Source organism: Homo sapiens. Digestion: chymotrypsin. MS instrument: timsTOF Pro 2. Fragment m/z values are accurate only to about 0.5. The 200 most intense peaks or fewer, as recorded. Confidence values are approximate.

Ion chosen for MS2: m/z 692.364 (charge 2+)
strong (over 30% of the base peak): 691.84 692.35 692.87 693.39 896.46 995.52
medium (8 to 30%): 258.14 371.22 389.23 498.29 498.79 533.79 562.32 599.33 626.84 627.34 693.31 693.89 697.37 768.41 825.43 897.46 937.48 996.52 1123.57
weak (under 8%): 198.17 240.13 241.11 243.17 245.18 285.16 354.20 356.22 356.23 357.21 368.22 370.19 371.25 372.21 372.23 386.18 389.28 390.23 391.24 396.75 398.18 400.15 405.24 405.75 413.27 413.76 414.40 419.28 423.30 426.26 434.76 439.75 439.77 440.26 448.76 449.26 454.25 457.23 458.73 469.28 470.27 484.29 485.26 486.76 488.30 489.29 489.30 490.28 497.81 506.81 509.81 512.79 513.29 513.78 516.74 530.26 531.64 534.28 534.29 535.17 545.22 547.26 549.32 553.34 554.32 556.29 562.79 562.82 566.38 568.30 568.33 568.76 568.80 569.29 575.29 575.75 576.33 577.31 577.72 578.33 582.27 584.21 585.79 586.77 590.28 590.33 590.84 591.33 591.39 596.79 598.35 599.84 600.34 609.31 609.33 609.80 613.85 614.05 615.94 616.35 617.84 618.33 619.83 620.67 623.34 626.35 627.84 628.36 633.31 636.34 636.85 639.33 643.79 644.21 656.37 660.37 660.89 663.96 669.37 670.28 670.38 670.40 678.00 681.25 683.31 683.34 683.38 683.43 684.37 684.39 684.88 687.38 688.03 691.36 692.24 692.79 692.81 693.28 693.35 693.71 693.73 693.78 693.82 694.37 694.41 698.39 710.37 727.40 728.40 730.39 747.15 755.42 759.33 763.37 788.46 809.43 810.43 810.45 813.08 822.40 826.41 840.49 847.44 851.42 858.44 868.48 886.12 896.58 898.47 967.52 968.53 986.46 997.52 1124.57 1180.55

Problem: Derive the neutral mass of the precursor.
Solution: 1382.713 Da, calculated as (m/z − 1.00728) × 2.

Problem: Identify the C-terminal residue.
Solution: Leucine or isoleucine, written L/I.

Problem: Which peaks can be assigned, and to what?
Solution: 995.52 b11, 896.46 b10, 626.84 b13 2+, 599.33 y6-NH3 or y12 2+, 996.52 b11 isotope, 389.23 y3, 1123.57 b12, 371.22 y3-H2O, 498.29 b11 2+, 562.32 b12 2+, 768.41 b8, 825.43 b9, 697.37 b7, 626.35 b6, 243.17 y2-H2O, 1124.57 b12 isotope, 488.30 y4, 967.52 a11, 469.28 a5, 448.76 b10 2+, 687.38 y7, 683.38 precursor-H2O 2+, 590.33 y12-H2O 2+, 609.33 b6-NH3, 616.35 y6, 698.39 b7 isotope, 826.41 b9 isotope, 440.26 b4

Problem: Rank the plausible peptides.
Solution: SVPRGEAAGAVQEL - 0.99

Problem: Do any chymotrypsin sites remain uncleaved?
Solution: No missed sites.

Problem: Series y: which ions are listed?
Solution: y3, y4, y6 and y7.

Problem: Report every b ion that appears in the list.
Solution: b4, b6, b7, b8, b9, b10, b11, b12 and b13.